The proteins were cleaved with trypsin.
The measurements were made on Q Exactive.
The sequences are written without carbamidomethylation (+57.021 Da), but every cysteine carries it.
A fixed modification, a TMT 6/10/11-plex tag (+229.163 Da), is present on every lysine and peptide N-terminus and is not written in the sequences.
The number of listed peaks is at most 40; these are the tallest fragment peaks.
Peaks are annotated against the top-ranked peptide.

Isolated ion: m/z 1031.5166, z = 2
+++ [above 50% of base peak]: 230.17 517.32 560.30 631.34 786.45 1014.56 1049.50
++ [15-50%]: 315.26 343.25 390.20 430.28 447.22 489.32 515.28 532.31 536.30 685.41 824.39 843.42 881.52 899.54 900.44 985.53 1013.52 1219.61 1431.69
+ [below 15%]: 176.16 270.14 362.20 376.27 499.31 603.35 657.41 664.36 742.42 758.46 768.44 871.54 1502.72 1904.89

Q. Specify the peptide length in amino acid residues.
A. It has 14 residues.

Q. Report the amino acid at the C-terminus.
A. The residue is lysine (K).

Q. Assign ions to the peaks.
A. 230.17 intact tag, 362.20 a(1), 376.27 y(1), 390.20 b(1), 447.22 b(2), 532.31 a(3), 536.30 y(2), 560.30 b(3), 603.35 a(4), 631.34 b(4), 664.36 y(3), 824.39 y(4), 843.42 b(6), 900.44 b(7), 985.53 a(8), 1013.52 b(8), 1049.50 y(6), 1219.61 y(8), 1431.69 y(10), 1502.72 y(11)

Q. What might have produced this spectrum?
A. CGLAPDGLPQCQCK
Estimated probability: 99%

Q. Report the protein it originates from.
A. EGF-like domain-containing protein (NEMVEDRAFT_v1g193237, A7ST24), residues 97 to 110.

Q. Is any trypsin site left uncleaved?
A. None.